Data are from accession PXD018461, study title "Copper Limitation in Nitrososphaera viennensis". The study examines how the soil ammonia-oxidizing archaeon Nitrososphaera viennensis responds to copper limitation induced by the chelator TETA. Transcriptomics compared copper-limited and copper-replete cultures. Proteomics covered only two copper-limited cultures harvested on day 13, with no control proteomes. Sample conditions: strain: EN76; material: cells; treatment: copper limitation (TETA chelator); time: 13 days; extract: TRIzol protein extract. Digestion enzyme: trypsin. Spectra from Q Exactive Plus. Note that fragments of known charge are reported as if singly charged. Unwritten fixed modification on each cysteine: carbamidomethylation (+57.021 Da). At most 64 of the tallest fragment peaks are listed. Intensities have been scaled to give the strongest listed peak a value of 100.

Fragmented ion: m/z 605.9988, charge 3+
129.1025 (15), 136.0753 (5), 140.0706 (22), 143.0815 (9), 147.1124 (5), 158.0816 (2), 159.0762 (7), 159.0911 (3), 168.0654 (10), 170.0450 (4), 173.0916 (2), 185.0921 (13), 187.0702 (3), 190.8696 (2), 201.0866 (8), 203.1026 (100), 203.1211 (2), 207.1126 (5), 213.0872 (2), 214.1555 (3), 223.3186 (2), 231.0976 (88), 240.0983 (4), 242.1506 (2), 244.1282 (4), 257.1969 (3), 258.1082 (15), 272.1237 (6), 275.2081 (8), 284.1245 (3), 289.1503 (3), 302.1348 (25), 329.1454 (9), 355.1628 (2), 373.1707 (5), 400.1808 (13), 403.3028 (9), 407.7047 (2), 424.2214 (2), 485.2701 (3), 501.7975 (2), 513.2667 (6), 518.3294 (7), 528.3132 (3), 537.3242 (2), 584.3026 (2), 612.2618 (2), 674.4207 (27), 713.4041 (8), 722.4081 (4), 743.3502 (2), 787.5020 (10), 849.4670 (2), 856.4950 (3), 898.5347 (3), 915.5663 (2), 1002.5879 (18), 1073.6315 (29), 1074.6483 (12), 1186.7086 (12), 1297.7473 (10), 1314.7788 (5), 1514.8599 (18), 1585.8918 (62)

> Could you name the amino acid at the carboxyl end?
Lysine, written K.

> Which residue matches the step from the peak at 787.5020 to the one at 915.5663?
The residue mass of glutamine (Q) is 128.0586, which matches the gap of 128.0643.

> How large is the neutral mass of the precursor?
1814.975 Da = 3 × (m/z − 1.00728).

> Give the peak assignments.
ion	m/z
y1 +K	147.1124
y2 +K	275.2081
y3 +K	403.3028
y4 +D	518.3294
y6 +GV	674.4207
y7 +L	787.5020
y8 +Q	915.5663
y9 +S	1002.5879
y9²⁺	501.7975
y10 +A	1073.6315
y10²⁺	537.3242
y11 +I	1186.7086
y12 +Q	1314.7788
y13²⁺ +E	722.4081
y14 +A	1514.8599
y15 +A	1585.8918
b2 +TE	231.0976
b3 +A	302.1348
b4 +A	373.1707
b7 +EQI	743.3502
y1-H2O	129.1025
y2-H2O	257.1969
y8-NH3	898.5347
y10-H2O²⁺	528.3132
y12-NH3	1297.7473
y13-H2O²⁺	713.4041
y16-NH3²⁺	849.4670
b2-H2O	213.0872
b3-H2O	284.1245
b4-H2O	355.1628
b6-H2O	612.2618
a2	203.1026
AA internal	143.0815
AS internal	159.0762
EA-CO internal	173.0916
EA internal	201.0866
QI-CO internal	214.1555
EQ-H2O internal	240.0983
QI internal	242.1506
DK internal	244.1282
EQ internal	258.1082
EAA internal	272.1237
AEQ internal	329.1454
AAEQ internal	400.1808

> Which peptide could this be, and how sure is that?
TEAAEQIASQLGVDKKK
Confidence: very high, 99%